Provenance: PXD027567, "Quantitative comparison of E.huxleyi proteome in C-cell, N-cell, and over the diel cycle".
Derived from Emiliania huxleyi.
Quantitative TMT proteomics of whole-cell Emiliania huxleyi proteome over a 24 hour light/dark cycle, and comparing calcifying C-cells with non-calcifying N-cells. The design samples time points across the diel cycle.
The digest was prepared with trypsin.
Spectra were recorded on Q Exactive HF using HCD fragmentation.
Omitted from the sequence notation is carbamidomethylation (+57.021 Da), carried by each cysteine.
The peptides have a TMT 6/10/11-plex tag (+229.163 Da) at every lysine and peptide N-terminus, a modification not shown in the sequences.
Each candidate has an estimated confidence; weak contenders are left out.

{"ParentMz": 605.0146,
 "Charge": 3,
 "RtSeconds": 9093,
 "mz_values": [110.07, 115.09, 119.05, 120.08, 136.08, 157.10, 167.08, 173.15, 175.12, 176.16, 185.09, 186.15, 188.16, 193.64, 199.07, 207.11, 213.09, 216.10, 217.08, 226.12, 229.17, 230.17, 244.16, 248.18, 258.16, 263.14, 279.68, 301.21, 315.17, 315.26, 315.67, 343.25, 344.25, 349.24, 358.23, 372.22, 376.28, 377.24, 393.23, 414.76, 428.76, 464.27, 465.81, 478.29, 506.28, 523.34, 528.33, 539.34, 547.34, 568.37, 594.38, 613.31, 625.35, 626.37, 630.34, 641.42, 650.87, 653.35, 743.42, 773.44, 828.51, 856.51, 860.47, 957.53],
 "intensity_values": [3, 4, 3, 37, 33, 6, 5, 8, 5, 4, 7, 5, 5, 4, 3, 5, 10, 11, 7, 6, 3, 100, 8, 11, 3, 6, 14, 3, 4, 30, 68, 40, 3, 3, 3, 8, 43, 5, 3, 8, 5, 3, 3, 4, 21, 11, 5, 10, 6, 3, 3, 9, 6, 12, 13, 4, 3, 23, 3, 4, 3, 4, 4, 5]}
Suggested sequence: REDLLPSFSYK 99%
Theoretical neutral mass: 1812.0187 Da
Intensity explained: 52%
Cleavages seen: 10 of 10
Order not fixed by the main ion series: none
Identified fragments:
* 120.08 = F immonium
* 136.08 = Y immonium
* 193.64 = b1^2+
* 230.17 = tag ion
* 258.16 = b2^2+
* 315.67 = b3^2+
* 372.22 = b4^2+
* 376.28 = y1
* 428.76 = b5^2+
* 539.34 = y2
* 613.31 = b3-NH3
* 626.37 = y3
* 630.34 = b3
* 743.42 = b4
* 773.44 = y4
* 828.51 = a5
* 856.51 = b5
* 860.47 = y5
* 957.53 = y6